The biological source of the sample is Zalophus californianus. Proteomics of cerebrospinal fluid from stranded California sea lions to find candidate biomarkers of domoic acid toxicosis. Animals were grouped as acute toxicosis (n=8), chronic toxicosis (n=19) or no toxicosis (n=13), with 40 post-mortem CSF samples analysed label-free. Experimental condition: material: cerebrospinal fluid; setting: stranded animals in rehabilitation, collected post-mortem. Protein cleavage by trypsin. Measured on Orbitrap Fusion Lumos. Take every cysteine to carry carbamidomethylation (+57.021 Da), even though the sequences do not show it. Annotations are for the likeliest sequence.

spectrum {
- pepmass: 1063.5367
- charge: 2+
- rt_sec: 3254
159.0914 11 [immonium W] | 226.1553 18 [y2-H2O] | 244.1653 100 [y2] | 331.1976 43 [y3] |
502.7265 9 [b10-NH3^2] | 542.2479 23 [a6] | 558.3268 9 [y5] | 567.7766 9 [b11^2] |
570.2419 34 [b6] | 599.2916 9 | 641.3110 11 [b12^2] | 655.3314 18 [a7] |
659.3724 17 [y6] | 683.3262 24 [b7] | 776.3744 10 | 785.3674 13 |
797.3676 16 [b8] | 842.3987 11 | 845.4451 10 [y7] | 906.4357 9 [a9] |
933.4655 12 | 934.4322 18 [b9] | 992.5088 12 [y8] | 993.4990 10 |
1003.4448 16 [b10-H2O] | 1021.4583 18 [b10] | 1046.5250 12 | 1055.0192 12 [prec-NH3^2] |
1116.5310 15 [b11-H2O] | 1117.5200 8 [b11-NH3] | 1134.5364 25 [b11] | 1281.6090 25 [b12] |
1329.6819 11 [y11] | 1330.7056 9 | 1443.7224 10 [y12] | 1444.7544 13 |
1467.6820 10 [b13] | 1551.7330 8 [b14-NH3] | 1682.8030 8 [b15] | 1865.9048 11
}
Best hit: FNGGGHINHSIFWTNLSPK [99%]
Mods: none
Chemical formula: C98H140N28O26
Theoretical neutral mass: 2125.0494 Da
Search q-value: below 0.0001
Organism: Zalophus californianus
Observed mass: 2125.059 Da
Stretches of unproven order: F1-H6, P18-K19